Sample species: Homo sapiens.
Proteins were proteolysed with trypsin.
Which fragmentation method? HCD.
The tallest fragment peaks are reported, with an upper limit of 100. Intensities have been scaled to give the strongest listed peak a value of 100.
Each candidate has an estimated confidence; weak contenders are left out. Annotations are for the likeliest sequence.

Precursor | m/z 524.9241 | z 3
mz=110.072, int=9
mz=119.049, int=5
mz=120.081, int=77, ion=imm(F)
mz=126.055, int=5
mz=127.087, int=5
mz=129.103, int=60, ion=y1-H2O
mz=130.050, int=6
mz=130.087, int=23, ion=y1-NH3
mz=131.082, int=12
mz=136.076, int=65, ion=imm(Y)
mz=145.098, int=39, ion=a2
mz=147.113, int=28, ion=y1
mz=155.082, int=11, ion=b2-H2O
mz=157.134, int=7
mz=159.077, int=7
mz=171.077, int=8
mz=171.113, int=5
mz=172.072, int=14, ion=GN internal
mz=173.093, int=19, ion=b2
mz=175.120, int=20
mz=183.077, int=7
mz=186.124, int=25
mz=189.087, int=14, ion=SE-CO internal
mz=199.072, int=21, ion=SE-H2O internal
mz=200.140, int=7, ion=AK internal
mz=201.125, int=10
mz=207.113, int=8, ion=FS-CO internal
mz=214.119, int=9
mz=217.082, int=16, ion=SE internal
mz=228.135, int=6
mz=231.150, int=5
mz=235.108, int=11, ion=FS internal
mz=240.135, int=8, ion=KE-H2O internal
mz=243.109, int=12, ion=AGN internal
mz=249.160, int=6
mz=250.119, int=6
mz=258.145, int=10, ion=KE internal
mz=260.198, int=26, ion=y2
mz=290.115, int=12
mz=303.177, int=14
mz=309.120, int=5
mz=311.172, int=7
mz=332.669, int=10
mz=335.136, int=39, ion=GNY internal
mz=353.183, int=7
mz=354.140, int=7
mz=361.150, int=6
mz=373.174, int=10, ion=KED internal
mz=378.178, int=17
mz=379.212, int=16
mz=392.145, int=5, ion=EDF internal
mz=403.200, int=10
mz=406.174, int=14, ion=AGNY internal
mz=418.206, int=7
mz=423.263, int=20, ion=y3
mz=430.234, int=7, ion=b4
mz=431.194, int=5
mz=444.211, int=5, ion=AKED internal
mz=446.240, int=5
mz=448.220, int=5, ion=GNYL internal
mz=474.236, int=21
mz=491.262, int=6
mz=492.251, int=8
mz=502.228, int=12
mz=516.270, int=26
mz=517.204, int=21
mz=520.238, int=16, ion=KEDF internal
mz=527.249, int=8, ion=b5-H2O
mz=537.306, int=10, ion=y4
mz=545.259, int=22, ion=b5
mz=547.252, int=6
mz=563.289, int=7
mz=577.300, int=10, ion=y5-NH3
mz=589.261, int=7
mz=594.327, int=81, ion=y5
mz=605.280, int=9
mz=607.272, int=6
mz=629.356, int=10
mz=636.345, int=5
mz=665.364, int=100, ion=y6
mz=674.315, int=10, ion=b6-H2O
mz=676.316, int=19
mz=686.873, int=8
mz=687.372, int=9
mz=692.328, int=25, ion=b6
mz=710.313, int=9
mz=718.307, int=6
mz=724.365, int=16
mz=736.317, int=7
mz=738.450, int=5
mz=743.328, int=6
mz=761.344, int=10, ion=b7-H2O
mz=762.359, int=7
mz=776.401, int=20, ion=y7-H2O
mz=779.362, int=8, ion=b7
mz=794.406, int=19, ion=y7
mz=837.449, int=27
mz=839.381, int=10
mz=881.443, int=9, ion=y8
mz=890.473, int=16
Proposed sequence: TAKEDFSEAGNYLK
Estimated confidence: 0.99
Lower-ranked matches: -
Mods: none; Chemical formula: C69H105N17O25; Share of listed intensity explained: 61%; Bonds covered: 11 of 13; Protein: Thioredoxin domain-containing protein 16 (TXNDC16, Q9P2K2); Position in protein: 539-552; Taxon: Homo sapiens; Observed mass: 1571.750 Da; Stretches of unproven order: T1-A2, K3-E4